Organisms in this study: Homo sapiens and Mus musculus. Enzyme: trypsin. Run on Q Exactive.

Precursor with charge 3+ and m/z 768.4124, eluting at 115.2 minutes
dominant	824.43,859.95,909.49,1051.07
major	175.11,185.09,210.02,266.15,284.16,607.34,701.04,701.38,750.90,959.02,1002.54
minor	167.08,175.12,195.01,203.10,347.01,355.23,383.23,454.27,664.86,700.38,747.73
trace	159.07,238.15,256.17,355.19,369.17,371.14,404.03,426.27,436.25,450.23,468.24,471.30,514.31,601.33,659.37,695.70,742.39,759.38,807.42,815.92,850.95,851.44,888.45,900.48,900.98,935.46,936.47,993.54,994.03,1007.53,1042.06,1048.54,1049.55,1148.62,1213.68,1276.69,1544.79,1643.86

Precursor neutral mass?
2302.215 Da; that is (m/z − 1.00728) times 3.

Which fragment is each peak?
175.12 [y1]; 471.30 [y4]; 659.37 [y6]; 514.31 [y9 2+]; 1213.68 [y11]; 607.34 [y11 2+]; 664.86 [y12 2+]; 700.38 [y13 2+]; 750.90 [y14 2+]; 824.43 [y15 2+]; 859.95 [y16 2+]; 909.49 [y17 2+]; 959.02 [y18 2+]; 1002.54 [y19 2+]; 1051.07 [y20 2+]; 701.04 [y20 3+]; 203.10 [b2]; 851.44 [b17 2+]; 815.92 [y15-NH3 2+]; 850.95 [y16-H2O 2+]; 900.48 [y17-H2O 2+]; 900.98 [y17-NH3 2+]; 993.54 [y19-H2O 2+]; 994.03 [y19-NH3 2+]; 1042.06 [y20-H2O 2+]; 185.09 [b2-H2O]; 369.17 [b4-H2O]; 468.24 [b5-H2O]; 175.11 [a2]; 266.15 [internal PSV-H2O]; 284.16 [internal PSV]; 383.23 [internal PSVV]; 454.27 [internal PSVVA]; 601.33 [internal PSVVAF]; 701.38 [y20 3+ isotope]

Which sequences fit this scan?
TTPSVVAFTADGERLVGMPAKR (prob. 99%)